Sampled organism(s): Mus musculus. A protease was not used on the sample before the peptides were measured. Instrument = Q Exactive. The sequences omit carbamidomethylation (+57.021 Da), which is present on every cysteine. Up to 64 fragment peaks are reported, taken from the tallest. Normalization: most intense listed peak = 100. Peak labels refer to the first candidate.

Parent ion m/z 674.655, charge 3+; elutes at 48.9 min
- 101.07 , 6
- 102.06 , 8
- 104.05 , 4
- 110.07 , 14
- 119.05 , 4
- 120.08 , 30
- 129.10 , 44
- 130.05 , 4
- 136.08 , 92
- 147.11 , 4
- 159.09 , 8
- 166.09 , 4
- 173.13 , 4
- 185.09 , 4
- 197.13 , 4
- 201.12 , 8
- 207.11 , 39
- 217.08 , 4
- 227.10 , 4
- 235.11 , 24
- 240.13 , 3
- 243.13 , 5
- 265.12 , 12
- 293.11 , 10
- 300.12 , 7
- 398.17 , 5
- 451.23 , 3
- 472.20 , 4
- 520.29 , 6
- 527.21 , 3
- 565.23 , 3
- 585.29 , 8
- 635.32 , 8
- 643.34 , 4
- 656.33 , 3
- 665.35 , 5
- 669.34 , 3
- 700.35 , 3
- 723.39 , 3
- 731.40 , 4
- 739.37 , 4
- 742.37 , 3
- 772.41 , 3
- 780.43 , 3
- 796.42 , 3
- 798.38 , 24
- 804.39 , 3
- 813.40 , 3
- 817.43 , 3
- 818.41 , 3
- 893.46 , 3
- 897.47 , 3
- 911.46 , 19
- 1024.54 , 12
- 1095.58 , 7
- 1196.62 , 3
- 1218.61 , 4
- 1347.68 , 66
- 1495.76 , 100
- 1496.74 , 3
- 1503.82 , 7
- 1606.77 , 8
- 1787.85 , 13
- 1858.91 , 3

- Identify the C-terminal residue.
  K, lysine.

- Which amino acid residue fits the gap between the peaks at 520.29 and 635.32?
  They sit 115.03 apart, and that matches aspartate (D) (residue mass 115.03).

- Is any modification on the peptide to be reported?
  No, there is none to report.

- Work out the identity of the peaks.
    147.11 y1
  520.29 y4
  635.32 y5
  798.38 y6
  911.46 y7
  1024.54 y8
  1095.58 y9
  1196.62 y10
  656.33 y11(2+)
  1495.76 y13
  1787.85 y15
  1858.91 y16
  235.11 b2
  398.17 b3
  527.21 b4
  129.10 y1-18
  893.46 y7-18
  739.37 y13-18(2+)
  1606.77 y14-18
  804.39 y14-17(2+)
  207.11 a2
  185.09 int PS
  217.08 int DT
  227.10 int EP
  265.12 int YE-28
  293.11 int YE
  300.12 int PSD
  472.20 int PSDTA
  585.29 int PSDTAL
  102.06 E immonium
  104.05 M immonium
  136.08 Y immonium

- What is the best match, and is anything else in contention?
  - YAYEPSDTALLYDNMKK (prob. 0.99)